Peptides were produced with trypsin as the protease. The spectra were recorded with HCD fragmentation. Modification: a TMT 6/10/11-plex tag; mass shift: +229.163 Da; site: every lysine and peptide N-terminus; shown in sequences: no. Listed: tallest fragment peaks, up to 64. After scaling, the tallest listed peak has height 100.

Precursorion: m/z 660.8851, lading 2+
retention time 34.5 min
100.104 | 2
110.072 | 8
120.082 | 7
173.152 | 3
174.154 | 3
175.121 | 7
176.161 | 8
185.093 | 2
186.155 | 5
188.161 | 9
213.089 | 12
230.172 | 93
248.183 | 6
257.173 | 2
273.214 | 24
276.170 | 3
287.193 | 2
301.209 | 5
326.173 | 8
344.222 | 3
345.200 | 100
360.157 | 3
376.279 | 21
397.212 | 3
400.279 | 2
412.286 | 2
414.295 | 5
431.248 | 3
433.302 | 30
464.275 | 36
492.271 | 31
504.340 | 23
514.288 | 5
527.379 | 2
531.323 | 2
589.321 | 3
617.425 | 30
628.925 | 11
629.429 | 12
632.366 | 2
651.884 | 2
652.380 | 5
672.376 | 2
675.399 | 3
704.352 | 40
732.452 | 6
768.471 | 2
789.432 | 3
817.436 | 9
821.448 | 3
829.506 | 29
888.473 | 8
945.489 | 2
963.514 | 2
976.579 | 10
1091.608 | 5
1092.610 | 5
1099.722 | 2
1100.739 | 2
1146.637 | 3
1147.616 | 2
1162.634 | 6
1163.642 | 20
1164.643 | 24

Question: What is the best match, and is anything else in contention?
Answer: DFPDLAGK - confident

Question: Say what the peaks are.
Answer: Imm-F = 120.082; int. PD-CO = 185.093; int. PD = 213.089; cleaved tag = 230.172; int. PDL = 326.173; b1+ = 345.200; int. FPD = 360.157; y1+ = 376.279; int. PDLA = 397.212; y2+ = 433.302; a2+ = 464.275; b2+ = 492.271; y3+ = 504.340; b3+ = 589.321; y4+ = 617.425; p-H2O++ = 651.884; p-NH3++ = 652.380; b4+ = 704.352; y5+ = 732.452; b5+ = 817.436; y6+ = 829.506; b6+ = 888.473; b7+ = 945.489; y7+ = 976.579

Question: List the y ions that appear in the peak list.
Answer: y1, y2, y3, y4, y5, y6 and y7.